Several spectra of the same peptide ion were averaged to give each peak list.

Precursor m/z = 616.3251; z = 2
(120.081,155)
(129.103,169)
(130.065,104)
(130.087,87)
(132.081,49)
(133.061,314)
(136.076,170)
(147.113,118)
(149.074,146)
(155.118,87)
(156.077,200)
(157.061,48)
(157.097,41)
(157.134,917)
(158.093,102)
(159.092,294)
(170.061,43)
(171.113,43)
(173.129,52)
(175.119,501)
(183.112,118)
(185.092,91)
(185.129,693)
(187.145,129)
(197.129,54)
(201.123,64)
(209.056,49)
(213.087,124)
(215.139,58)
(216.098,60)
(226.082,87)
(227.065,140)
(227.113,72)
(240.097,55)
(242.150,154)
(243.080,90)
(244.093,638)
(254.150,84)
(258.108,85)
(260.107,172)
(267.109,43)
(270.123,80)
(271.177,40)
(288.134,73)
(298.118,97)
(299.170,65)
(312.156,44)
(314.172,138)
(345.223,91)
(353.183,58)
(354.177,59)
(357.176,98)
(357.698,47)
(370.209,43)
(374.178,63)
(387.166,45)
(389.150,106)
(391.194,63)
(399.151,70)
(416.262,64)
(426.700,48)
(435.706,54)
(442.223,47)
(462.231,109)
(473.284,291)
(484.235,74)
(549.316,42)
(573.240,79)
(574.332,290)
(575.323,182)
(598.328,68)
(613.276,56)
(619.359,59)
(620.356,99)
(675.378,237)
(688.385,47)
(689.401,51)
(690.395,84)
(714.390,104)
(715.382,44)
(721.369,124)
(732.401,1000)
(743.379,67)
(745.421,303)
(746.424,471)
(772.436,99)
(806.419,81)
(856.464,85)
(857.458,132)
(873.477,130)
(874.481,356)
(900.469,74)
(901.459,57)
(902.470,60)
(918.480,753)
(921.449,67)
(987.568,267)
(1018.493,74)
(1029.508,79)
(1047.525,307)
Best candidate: ALEWGTTGAGLR
Estimated probability: 0.99
Close rivals: none
Formula: C54H86N16O17; Intensity explained: 44%; Species: Escherichia coli; Order not fixed by the main ion series: A1-L2, G10-L11
Labelled peaks: 732.401 y8; 157.134 a2; 918.480 y9; 185.129 b2; 175.119 y1; 1047.525 y10; 159.092 immonium W; 473.284 y5; 574.332 y6; 675.378 y7; 242.150 internal AGL; 314.172 b3; 714.390 y8-H2O; 158.093 y1-NH3; 345.223 y3; 1029.508 y10-H2O; 900.469 y9-H2O; 299.170 internal GAGL; 416.262 y4; 902.470 y9-NH3 M+1; 901.459 y9-NH3; 357.698 y8-H2O(2+); 715.382 y8-H2O M+1; 171.113 internal GL; 271.177 y2-NH3

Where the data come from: Species: Escherichia coli. Acquired with HCD fragmentation.